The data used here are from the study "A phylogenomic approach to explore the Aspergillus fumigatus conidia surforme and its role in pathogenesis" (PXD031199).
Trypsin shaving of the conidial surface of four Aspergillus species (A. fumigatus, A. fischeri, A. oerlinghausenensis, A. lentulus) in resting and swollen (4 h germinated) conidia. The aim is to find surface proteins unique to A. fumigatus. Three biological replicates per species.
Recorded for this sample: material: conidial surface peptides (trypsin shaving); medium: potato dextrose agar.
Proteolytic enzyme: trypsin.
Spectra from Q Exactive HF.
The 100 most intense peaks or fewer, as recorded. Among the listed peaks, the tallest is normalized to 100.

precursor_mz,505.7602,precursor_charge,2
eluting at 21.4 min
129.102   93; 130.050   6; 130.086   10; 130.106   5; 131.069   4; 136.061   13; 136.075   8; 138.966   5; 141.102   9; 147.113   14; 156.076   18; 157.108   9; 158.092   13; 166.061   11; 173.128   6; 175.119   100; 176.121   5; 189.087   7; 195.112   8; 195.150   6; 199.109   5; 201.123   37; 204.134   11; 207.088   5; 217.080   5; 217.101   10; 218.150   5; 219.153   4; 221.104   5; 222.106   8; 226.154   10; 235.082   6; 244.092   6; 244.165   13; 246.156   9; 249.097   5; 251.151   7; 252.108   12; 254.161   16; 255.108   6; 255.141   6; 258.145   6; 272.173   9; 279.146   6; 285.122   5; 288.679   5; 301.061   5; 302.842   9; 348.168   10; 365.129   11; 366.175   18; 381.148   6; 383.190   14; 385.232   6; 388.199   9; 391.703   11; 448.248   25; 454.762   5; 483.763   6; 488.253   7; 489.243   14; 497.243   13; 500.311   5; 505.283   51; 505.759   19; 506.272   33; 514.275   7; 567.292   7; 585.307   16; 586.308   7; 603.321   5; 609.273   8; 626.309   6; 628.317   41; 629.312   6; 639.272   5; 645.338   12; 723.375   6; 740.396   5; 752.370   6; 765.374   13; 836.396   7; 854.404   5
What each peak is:
* 175.119 = y1
* 246.156 = y2
* 489.243 = y4
* 626.309 = y5
* 854.404 = y7
* 765.374 = b6
* 383.190 = b6 2+
* 836.396 = b7
* 157.108 = y1-H2O
* 158.092 = y1-NH3
* 609.273 = y5-NH3
* 255.108 = b2-NH3
* 497.243 = prec-NH3 2+
* 505.759 = prec 2+
* 366.175 = int(DIH)
* 176.121 = y1 iso1
ID: RDIHNEAR
Conf.: probable, 95%
Modified residues: none | Theoretical neutral mass: 1009.5053 Da | Explained intensity: 26% | Bonds covered: 5 of 7 | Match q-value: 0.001 | Cleavage: one end was not made by the enzyme | Stretches of unproven order: D2-I3, N5-E6